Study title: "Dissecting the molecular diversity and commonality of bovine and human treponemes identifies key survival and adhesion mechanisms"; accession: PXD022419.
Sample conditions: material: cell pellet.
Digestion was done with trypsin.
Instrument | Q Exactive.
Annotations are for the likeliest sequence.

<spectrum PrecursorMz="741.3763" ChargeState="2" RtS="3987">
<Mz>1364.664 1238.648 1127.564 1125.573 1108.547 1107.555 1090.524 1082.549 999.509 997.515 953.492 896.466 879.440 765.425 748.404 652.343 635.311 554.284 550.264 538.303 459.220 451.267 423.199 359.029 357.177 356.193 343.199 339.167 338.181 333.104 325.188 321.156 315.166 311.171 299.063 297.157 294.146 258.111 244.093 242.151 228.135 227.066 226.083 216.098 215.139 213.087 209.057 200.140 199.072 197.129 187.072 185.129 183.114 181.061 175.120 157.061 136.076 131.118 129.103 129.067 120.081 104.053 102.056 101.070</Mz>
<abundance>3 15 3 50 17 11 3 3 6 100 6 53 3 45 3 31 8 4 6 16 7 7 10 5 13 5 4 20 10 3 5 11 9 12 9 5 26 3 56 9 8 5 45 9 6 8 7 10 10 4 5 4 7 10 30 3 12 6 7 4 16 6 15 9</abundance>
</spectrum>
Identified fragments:
y1: 175.120
y2: 338.181
y3: 451.267
y4: 538.303
y5: 652.343
y6: 765.425
y7: 896.466
y8: 997.515
y9: 1125.573
y10: 1238.648
b2: 244.093
b3: 357.177
y2-NH3: 321.156
y5-NH3: 635.311
y6-NH3: 748.404
y7-NH3: 879.440
y9-H2O: 1107.555
y9-NH3: 1108.547
y9-H2O^2+: 554.284
b2-H2O: 226.083
b2-NH3: 227.066
b3-H2O: 339.167
a1: 102.056
a2: 216.098
NL-CO internal: 200.140
NL internal: 228.135
LQ internal: 242.151
LNS-H2O internal: 297.157
LNS internal: 315.166
LQT-H2O internal: 325.188
LQT internal: 343.199
NLQ internal: 356.193
Q immonium: 101.070
M immonium: 104.053
Y immonium: 136.076
Ranking:
1. ENLQTMLNSLYR (confidence 0.99)
PTMs: none; Chemical formula: C63H104N18O21S; Error: +2.5 ppm; Explained intensity: 77%; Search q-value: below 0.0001; From protein: Uncharacterized protein (HMPREF9195_01359, A0AA87TGH2)